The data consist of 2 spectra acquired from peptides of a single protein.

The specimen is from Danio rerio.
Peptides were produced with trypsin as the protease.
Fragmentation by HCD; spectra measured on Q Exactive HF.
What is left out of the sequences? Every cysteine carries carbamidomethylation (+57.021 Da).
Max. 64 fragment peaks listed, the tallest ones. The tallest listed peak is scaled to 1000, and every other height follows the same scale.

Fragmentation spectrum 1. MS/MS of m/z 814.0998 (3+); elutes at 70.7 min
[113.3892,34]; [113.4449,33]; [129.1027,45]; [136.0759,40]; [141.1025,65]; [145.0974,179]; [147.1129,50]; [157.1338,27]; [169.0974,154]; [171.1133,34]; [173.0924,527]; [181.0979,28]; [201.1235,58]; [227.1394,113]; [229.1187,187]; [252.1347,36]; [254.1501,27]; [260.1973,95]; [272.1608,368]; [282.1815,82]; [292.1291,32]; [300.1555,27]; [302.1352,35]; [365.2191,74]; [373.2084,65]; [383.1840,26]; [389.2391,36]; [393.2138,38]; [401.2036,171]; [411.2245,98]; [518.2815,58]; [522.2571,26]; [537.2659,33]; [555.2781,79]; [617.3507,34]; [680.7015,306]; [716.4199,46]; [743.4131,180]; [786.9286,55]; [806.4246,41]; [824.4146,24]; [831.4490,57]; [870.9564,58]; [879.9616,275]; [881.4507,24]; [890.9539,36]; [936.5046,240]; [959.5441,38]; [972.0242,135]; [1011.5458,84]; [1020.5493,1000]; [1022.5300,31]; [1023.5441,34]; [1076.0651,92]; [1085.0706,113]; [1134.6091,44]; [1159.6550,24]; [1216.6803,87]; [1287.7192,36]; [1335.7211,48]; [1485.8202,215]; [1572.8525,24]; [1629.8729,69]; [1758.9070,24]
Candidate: TAVEPALEGSPTAGSLKDVVEELK
Confidence: 99%
Peak identities:
y_1-H2O	129.1027
internal PA-CO	141.1025
a_2	145.0974
y_1	147.1129
internal PA	169.0974
internal AV	171.1133
b_2	173.0924
internal SL	201.1235
internal VE	229.1187
b_3-H2O	254.1501
y_2	260.1973
b_3	272.1608
internal PAL	282.1815
internal AVE	300.1555
a_4	373.2084
y_3	389.2391
b_4	401.2036
internal EPAL	411.2245
y_4	518.2815
internal PALEGS	555.2781
y_5	617.3507
y_6	716.4199
y_14 2+	743.4131
y_15 2+	786.9286
y_7	831.4490
y_17-H2O 2+	870.9564
y_17 2+	879.9616
y_18 2+	936.5046
y_8	959.5441
y_19 2+	972.0242
y_20-H2O 2+	1011.5458
y_20 2+	1020.5493
y_21-H2O 2+	1076.0651
y_21 2+	1085.0706
y_22 2+	1134.6091
y_10	1159.6550
y_11	1216.6803
y_12	1287.7192
y_14	1485.8202
y_15	1572.8525
y_16	1629.8729
y_17	1758.9070

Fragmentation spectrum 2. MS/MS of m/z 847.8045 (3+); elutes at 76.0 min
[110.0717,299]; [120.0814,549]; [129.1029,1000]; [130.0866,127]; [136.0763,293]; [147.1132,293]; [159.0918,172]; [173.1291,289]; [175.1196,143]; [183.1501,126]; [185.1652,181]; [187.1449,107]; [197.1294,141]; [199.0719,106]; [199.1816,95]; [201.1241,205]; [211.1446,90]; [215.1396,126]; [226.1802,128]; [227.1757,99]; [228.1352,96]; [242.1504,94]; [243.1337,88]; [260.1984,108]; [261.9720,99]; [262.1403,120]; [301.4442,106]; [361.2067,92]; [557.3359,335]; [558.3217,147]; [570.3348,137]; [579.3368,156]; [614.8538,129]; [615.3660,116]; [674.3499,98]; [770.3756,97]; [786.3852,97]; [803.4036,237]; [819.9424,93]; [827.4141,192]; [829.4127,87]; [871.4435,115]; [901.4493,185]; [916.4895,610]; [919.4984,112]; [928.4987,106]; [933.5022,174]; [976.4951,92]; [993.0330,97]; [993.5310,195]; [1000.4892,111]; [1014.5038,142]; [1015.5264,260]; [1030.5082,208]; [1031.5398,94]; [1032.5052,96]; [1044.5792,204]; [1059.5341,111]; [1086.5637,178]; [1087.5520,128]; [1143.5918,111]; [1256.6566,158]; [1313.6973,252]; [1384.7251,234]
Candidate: SPRVESFIKIAGGLASELEPVVDK
Confidence: 99%
Peak identities:
imm(F)	120.0814
y_1-H2O	129.1029
y_1-NH3	130.0866
y_1	147.1132
internal GGL	228.1352
internal IAG	242.1504
y_2	262.1403
y_3	361.2067
y_5	557.3359
b_10-H2O 2+	570.3348
b_10 2+	579.3368
b_11 2+	614.8538
b_7-NH3	786.3852
b_7	803.4036
b_8	916.4895
b_18-H2O 2+	919.4984
y_8	928.4987
b_19 2+	993.0330
b_19 2+ iso1	993.5310
y_9	1015.5264
b_9	1044.5792
y_10	1086.5637
y_12	1256.6566
y_13	1313.6973
y_14	1384.7251

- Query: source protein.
  Apolipoprotein A-II (apoa2, B3DFP9).

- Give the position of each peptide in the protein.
  TAVEPALEGSPTAGSLKDVVEELK (53-76), SPRVESFIKIAGGLASELEPVVDK (78-101).

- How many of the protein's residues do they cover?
  Residue count: 48 covered of 141 total (34%).